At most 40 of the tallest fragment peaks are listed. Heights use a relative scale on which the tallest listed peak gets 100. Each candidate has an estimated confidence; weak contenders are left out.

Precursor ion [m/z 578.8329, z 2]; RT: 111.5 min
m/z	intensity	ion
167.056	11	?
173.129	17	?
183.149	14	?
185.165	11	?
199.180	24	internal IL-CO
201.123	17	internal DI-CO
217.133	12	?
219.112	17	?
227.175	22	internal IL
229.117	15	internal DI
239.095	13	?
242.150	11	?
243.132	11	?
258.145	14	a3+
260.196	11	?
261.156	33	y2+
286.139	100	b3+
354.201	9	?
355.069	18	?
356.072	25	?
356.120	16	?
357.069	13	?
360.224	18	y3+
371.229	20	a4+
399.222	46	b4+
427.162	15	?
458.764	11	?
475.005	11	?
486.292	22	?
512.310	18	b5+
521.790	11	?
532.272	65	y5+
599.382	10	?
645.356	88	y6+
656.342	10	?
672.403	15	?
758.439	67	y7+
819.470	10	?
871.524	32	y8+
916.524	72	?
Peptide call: GDILILGDVNK 0.99
Matched intensity: 59%
Bonds covered: 6 of 10
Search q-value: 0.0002
From protein: Probable septum site-determining protein MinC (minC, O67034)
Location: 103-113
Protein's organism: Aquifex aeolicus
Order not fixed by the main ion series: G1-I3, G7-D8, N10-K11

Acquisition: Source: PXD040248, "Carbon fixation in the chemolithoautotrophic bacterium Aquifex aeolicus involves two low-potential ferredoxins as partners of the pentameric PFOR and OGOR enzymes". The biological material was derived from Aquifex aeolicus. Conditions of this sample: strain: VF5; material: cells; medium: SME mineral medium with thiosulfate under H2/CO2; time: late exponential phase; extract: total protein extract (5% SDS), S-Trap digestion. Proteins were subjected to digestion with trypsin. How were the spectra acquired? On Q Exactive, using HCD.